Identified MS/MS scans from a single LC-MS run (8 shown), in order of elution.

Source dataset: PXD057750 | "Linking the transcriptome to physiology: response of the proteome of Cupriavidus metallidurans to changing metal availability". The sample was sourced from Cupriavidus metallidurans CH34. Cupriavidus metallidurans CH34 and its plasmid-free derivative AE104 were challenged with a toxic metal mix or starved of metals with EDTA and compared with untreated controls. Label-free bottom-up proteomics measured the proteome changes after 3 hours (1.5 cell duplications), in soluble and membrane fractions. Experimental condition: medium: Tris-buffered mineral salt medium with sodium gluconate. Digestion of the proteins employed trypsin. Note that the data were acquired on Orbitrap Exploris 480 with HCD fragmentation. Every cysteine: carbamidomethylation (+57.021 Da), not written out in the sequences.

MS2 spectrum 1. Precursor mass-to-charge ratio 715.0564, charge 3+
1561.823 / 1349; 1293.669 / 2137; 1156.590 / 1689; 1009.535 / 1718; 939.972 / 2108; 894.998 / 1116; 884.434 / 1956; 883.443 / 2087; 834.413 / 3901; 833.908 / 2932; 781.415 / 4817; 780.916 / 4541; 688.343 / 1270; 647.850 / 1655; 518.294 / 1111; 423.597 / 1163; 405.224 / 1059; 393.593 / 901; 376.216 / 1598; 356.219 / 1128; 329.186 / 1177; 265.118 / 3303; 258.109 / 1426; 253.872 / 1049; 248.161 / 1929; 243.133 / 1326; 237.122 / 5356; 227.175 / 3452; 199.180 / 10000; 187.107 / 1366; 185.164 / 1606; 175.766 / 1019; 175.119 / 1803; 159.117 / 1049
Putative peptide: LLEAGVPGLHFYTLNAAGATK
Probability: 90%
Theoretical neutral mass: 2142.1473 Da | Matched intensity: 48% | Protein: Methylenetetrahydrofolate reductase (metF, Q1LS18)
Ions assigned:
  199.180 a2
  227.175 b2
  248.161 y2
  258.109 internal-EAG
  356.219 b3
  376.216 y4
  405.224 internal-PGLH
  518.294 y6
  780.916 y15 2+
  781.415 y15 2+ isotope
  1009.535 y10
  1156.590 y11
  1293.669 y12

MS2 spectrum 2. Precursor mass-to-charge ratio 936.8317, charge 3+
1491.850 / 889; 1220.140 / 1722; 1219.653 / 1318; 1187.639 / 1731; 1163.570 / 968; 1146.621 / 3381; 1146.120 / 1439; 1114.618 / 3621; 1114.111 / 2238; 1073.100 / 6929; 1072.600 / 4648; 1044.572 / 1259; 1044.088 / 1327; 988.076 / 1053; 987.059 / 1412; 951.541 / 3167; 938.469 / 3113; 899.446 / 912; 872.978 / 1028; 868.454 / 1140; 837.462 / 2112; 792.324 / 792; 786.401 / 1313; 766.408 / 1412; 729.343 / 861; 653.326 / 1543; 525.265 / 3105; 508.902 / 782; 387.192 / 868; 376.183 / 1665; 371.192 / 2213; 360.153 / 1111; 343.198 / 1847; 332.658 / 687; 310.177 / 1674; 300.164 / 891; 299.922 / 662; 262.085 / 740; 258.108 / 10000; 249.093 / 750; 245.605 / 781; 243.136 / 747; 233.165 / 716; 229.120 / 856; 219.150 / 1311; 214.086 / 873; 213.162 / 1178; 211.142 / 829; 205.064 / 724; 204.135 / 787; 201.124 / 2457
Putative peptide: AADLFM(+15.99)GNAGTAIRPLTAALALQGGTYK
Probability: 90%
Theoretical neutral mass: 2807.4640 Da | Matched intensity: 60% | Protein: 3-phosphoshikimate 1-carboxyvinyltransferase (aroA, Q1LQH1)
Ions assigned:
  258.108 b3
  310.177 y2
  343.198 a4
  371.192 b4
  525.265 y5
  653.326 y6
  766.408 y7
  837.462 y8
  951.541 y19 2+
  987.059 y20 2+
  1044.088 y21 2+
  1072.600 y22 2+
  1073.100 y22 2+ isotope
  1114.111 y23-CH4SO 2+
  1114.618 y23-CH4SO 2+ isotope
  1146.120 y23 2+
  1146.621 y23 2+ isotope
  1219.653 y24 2+

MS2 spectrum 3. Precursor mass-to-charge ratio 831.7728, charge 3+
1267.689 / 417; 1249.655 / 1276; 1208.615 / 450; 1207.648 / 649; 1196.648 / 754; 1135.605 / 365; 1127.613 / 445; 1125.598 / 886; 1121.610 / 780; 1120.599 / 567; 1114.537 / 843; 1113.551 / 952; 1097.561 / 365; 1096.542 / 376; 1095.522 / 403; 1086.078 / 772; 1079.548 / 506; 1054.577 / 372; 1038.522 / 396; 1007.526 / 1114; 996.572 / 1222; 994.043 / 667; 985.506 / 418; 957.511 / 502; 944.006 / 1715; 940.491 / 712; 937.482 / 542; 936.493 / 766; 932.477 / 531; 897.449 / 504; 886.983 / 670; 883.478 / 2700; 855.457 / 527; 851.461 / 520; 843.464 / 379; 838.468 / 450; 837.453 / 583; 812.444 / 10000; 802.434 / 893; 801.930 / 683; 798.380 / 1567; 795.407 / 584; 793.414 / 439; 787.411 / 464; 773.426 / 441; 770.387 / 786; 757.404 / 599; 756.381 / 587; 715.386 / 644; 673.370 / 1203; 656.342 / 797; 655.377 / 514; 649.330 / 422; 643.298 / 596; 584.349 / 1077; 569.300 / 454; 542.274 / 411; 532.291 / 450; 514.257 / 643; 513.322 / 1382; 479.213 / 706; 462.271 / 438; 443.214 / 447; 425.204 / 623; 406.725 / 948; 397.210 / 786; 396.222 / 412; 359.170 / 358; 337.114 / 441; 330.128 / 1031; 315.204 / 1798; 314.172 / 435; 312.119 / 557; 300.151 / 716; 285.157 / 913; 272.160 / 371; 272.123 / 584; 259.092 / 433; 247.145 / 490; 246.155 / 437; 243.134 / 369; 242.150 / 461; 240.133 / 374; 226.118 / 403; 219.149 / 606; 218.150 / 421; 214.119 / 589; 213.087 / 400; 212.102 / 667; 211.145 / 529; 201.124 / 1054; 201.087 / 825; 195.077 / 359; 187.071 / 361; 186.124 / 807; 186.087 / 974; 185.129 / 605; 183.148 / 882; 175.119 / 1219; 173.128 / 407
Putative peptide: EEALAELQTAGIAAELAPMAPAGIR
Probability: 99%
Theoretical neutral mass: 2492.2945 Da | Matched intensity: 42% | Protein: tRNA and rRNA cytosine-C5-methylase (sun1, Q1LJC6)
Ions assigned:
  175.119 y1
  226.118 internal-PAG
  240.133 internal-APA
  242.150 internal-AGI
  259.092 b2
  272.123 internal-AAE
  312.119 b3-H2O
  314.172 internal-EAL
  330.128 b3
  406.725 y8 2+
  425.204 b4-H2O
  443.214 b4
  513.322 y5
  514.257 b5
  584.349 y6
  643.298 b6
  715.386 y7
  756.381 b7
  795.407 y8-NH3
  812.444 y8
  883.478 y9
  996.572 y10
  1038.522 b10-H2O
  1095.522 b11-H2O
  1113.551 b11
  1125.598 y11
  1196.648 y12
  1208.615 b12-H2O
  1249.655 y13-H2O
  1267.689 y13

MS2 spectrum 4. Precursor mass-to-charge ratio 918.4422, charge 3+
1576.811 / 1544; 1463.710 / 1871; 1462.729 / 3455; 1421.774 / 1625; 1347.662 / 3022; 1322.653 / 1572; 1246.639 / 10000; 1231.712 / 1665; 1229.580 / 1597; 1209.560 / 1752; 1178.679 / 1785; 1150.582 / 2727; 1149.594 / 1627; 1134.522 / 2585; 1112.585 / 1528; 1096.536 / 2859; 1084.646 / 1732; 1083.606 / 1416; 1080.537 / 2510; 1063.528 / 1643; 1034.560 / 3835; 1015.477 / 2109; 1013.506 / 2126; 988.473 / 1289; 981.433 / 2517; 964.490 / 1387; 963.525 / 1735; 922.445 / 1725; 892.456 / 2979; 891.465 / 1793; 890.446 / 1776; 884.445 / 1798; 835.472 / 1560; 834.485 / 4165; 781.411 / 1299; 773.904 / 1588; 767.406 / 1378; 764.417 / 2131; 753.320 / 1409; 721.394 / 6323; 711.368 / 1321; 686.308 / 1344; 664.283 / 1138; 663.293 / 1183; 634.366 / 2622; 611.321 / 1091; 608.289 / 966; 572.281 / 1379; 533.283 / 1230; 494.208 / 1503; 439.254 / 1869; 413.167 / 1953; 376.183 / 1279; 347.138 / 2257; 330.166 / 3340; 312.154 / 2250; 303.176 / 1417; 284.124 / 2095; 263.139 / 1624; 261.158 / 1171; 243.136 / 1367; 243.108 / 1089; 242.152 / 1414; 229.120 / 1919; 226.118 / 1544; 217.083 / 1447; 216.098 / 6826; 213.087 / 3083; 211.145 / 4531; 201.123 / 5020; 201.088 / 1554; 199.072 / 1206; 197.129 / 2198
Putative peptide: SQMFDSSGQPLIDTPDAEISAFLQR
Probability: 99%
Theoretical neutral mass: 2752.3014 Da | Matched intensity: 37% | Protein: Soluble lytic murein transglycosylase (Rmet_0176, Q1LS14)
Ions assigned:
  199.072 b2-NH3
  216.098 b2
  284.124 internal-PDA
  303.176 y2
  312.154 internal-IDT-H2O
  330.166 internal-IDT
  347.138 b3
  413.167 internal-PDAE
  439.254 internal-PLID
  494.208 b4
  634.366 y5
  721.394 y6
  834.485 y7
  963.525 y8
  1034.560 y9
  1149.594 y10
  1246.639 y11
  1462.729 y13

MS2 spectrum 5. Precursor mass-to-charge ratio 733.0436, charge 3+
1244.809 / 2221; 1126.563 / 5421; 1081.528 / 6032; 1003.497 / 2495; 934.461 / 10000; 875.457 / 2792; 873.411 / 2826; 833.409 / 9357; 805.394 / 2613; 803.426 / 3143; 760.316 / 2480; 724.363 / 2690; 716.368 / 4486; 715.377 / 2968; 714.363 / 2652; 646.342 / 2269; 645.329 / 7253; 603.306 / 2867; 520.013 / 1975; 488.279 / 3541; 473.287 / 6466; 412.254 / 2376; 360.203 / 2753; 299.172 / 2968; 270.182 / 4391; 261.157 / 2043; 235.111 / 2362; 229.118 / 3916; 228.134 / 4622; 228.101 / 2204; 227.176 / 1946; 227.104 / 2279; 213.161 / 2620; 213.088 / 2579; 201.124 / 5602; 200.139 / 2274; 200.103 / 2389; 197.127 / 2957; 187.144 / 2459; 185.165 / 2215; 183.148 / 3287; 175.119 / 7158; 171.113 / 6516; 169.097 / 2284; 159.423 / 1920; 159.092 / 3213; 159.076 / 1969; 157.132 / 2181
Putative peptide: LDFNTEGLLIFTTSGDIANR
Probability: 90%
Theoretical neutral mass: 2196.1063 Da | Matched intensity: 47% | Protein: Pseudouridine synthase (Rmet_2034, Q1LLR3)
Ions assigned:
  171.113 internal-GL
  175.119 y1
  201.124 a2
  227.176 internal-LL
  229.118 b2
  299.172 internal-IAN
  360.203 y3
  473.287 y4
  645.329 y6
  714.363 y7-H2O
  760.316 b7-NH3
  833.409 y8
  873.411 b8-NH3
  934.461 y9
  1003.497 b9
  1081.528 y10

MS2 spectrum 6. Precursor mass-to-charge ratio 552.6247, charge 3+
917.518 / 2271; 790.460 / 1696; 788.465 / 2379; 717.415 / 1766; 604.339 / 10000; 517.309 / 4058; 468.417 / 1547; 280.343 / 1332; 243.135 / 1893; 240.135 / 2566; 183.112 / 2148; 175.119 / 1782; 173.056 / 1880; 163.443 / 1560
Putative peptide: GDDPAAVLEALSGALTR
Probability: 90%
Theoretical neutral mass: 1654.8526 Da | Matched intensity: 78% | Protein: Glutamyl-tRNA reductase (hemA, Q1LIF4)
Ions assigned:
  173.056 b2
  175.119 y1
  240.135 internal-PAA
  243.135 internal-LE
  517.309 y5
  604.339 y6
  717.415 y7
  788.465 y8
  917.518 y9

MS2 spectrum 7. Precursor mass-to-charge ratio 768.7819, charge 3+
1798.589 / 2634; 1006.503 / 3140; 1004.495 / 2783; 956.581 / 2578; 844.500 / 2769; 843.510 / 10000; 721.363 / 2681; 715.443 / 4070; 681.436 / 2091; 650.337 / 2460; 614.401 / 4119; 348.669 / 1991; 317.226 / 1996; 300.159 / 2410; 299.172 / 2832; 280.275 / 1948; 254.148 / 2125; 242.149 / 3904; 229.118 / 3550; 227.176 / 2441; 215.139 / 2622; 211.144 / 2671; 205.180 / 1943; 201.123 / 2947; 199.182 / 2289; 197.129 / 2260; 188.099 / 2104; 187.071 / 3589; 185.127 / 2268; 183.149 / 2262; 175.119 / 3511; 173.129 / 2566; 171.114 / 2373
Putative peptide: LIGVQAVAPEAGELIQTAALAIR
Probability: 90%
Theoretical neutral mass: 2303.3213 Da | Matched intensity: 39%
Ions assigned:
  175.119 y1
  199.182 a2
  227.176 b2
  242.149 internal-AVA
  299.172 internal-VQA
  614.401 y6
  681.436 b7
  715.443 y7
  843.510 y8
  956.581 y9

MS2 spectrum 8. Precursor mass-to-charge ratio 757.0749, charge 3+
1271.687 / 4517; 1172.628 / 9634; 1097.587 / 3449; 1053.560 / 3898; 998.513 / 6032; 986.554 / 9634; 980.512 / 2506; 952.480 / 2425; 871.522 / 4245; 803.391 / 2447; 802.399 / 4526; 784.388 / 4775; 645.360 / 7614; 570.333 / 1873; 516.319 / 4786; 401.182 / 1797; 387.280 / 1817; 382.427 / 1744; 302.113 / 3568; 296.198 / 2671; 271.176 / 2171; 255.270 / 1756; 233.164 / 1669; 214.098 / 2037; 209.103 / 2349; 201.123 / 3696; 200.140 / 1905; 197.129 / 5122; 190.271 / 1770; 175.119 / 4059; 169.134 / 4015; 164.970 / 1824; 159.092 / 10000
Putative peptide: KEVESQTPVVWDILEEVIR
Probability: 90%
Theoretical neutral mass: 2268.2002 Da | Matched intensity: 75% | Protein: DNA-directed RNA polymerase subunit beta' (rpoC, Q1LI21)
Ions assigned:
  159.092 immonium W
  169.134 internal-PV-CO
  175.119 y1
  197.129 internal-PV
  271.176 y2-NH3
  296.198 internal-PVV
  302.113 internal-WD
  401.182 internal-VWD
  516.319 y4
  645.360 y5
  784.388 b7-H2O
  802.399 b7
  871.522 y7
  980.512 b9-H2O
  986.554 y8
  998.513 b9
  1097.587 b10
  1172.628 y9
  1271.687 y10